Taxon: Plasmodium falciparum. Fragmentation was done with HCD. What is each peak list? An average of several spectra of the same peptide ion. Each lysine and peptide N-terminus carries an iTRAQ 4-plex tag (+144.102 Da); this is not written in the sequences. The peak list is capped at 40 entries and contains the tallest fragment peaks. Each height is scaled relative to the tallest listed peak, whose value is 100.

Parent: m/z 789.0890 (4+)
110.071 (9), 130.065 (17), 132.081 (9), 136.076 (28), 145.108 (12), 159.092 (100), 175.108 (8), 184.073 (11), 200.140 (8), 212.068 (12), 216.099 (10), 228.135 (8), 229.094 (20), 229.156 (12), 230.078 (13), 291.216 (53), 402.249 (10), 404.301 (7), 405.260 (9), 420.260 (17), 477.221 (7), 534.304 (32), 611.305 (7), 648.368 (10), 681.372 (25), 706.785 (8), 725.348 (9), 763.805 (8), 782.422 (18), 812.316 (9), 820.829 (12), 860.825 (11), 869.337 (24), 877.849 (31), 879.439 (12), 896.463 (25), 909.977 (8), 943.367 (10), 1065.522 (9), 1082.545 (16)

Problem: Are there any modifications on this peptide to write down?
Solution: None to report.

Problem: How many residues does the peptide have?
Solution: Length: 23 residues.

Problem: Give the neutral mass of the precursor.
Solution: The expression (m/z − 1.00728) × 4 evaluates to 3152.327 Da.

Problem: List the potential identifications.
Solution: THNNNNNNDDDNNNMWWNTFNEK (prob. 99%)

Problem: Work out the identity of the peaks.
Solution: y1 291.22; y2 420.26; y3 534.30; y4 681.37; y5 782.42; y6 896.46; y7 1082.55; b4 611.31; b5 725.35; b7²⁺ 477.22; b11²⁺ 706.79; b12²⁺ 763.81; b13²⁺ 820.83; b14²⁺ 877.85; b15²⁺ 943.37; y2-H2O 402.25; y6-NH3 879.44; y7-NH3 1065.52; b13-NH3²⁺ 812.32; b14-NH3²⁺ 869.34; int NT 216.10; int NN 229.09; int ND 230.08; H immonium 110.07; W immonium 159.09; tag ion 145.11

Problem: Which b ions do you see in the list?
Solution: b4, b5, b7, b11, b12, b13, b14 and b15.

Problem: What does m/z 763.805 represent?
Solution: The annotation at m/z 763.805 is b12²⁺, which stands for the first 12 residues (THNNNNNNDDDN), charge 2+.

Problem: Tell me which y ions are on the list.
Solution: y1, y2, y3, y4, y5, y6 and y7.